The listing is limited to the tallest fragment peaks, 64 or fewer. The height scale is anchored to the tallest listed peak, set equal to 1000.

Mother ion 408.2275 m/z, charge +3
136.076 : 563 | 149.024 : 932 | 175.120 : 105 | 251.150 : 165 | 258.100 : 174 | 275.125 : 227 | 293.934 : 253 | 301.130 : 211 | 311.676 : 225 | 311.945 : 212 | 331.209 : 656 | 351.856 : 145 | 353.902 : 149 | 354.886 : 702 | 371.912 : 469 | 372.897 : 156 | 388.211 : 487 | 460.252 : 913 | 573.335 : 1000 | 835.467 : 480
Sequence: IHHYVIEK(fo)R
Confidence: 0.90
Modifications: formylation on K8; Formula: C56H87N17O14; Theoretical neutral mass: 1221.6618 Da; Mass error: -1.0 ppm; Share of listed intensity explained: 58%; Backbone bonds with an ion: 6 of 8; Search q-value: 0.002; Protein match: Titin (Ttn, A2ASS6); Protein positions: 30269-30277; Taxon: Mus musculus; Neutral mass: 1221.661 Da; Stretches of unproven order: I1-H2, Y4-V5
Peaks accounted for: 136.08 (imm. Y), 175.12 (y_1), 251.15 (b_2), 275.13 (int(HH)), 301.13 (int(HY)), 331.21 (y_2), 388.21 (b_3), 460.25 (y_3), 573.34 (y_4), 835.47 (y_6)

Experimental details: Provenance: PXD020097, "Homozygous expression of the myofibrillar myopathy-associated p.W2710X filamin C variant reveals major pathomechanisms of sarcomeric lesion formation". Source species: Mus musculus. The sample: material: soleus muscle fiber sarcoplasm, laser-microdissected; extract: tryptic digest. Protease for the digest: trypsin. Run on Q Exactive.